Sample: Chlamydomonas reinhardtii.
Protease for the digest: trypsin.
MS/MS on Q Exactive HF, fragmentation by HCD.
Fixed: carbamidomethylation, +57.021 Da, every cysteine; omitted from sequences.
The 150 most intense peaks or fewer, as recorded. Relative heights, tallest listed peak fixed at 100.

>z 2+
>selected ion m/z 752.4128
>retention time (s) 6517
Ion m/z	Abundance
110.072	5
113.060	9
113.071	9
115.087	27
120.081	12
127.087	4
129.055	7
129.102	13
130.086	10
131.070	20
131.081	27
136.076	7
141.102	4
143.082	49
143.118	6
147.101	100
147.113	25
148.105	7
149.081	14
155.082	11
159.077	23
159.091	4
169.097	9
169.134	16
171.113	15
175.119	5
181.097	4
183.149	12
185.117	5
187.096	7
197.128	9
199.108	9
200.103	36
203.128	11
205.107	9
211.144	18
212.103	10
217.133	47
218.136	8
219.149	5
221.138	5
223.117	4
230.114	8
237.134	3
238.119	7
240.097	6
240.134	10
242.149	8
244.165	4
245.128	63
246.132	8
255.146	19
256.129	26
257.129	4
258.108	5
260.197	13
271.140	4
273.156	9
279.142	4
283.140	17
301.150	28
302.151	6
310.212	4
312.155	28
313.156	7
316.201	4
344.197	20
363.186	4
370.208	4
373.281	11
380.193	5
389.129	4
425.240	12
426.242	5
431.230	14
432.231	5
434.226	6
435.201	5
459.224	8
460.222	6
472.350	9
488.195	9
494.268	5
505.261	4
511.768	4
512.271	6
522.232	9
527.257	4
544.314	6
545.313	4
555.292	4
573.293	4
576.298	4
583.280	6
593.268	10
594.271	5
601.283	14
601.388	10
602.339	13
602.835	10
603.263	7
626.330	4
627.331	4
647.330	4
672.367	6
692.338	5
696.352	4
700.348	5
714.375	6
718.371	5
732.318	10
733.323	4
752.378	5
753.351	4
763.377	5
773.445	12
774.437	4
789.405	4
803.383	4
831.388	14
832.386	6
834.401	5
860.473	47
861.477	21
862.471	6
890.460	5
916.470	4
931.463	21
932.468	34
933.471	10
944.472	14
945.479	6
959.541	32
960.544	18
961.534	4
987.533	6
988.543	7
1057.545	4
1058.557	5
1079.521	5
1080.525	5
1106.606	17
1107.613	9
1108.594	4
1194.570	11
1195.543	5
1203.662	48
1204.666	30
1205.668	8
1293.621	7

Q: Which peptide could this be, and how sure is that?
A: AAGTPFVSGDEVLIK
Estimated confidence: 90%

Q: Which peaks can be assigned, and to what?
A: 115.087 (a2), 120.081 (Imm-F), 129.102 (y1-H2O), 130.086 (y1-NH3), 143.082 (b2), 147.113 (y1), 200.103 (b3), 212.103 (int AGT-H2O), 230.114 (int AGT), 238.119 (int GTP-H2O), 256.129 (int GTP), 260.197 (y2), 273.156 (a4), 283.140 (b4-H2O), 301.150 (b4), 302.151 (b4 13C), 344.197 (int PFV), 373.281 (y3), 380.193 (b5-H2O), 389.129 (int SGDE), 431.230 (int PFVS), 432.231 (int PFVS 13C), 472.350 (y4), 527.257 (b6-H2O), 601.388 (y5), 602.339 (y11 2+), 626.330 (b7-H2O), 672.367 (y13-H2O 2+), 773.445 (y7), 860.473 (y8), 861.477 (y8 13C), 959.541 (y9), 960.544 (y9 13C), 1106.606 (y10), 1107.613 (y10 13C), 1203.662 (y11), 1204.666 (y11 13C), 1205.668 (y11 13C2)

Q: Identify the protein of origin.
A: Uncharacterized protein (CHLRE_09g392867v5, A0A2K3DCH9), residues 3398 to 3412; number of other genes with the same peptide: 1.

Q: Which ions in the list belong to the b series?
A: b2, b3 and b4.